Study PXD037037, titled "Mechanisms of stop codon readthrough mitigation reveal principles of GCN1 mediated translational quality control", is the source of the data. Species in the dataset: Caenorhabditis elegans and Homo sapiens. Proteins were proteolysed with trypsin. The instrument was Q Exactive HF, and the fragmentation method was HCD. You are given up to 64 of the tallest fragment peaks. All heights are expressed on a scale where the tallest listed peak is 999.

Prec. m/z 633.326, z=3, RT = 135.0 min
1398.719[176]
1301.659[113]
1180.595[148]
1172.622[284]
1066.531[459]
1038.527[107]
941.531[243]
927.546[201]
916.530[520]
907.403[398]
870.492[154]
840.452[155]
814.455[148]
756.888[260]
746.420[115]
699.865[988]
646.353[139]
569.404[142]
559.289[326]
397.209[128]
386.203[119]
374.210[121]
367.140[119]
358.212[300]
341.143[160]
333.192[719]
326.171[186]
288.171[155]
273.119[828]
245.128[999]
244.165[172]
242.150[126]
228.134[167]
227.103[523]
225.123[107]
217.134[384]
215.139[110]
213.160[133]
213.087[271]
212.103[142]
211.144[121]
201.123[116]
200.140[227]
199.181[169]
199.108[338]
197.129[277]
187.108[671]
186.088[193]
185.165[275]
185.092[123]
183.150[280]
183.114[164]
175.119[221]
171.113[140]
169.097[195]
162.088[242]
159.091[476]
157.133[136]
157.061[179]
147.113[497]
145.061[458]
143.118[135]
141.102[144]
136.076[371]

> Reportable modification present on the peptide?
No, none.

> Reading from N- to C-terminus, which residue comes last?
Lysine (K).

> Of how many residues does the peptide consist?
Peptide length = 16 residues.

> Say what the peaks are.
147.113 -> y1, 333.192 -> y2, 559.289 -> y4, 814.455 -> y6, 927.546 -> y7, 1172.622 -> y9, 1301.659 -> y10, 1398.719 -> y11, 699.865 -> y11(2+), 756.888 -> y12(2+), 145.061 -> b2, 273.119 -> b3, 386.203 -> b4, 245.128 -> a3, 326.171 -> internal VPE, 341.143 -> internal NPE, 159.091 -> imm(W)

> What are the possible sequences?
SGQLNPENMLRVPEWK, 99%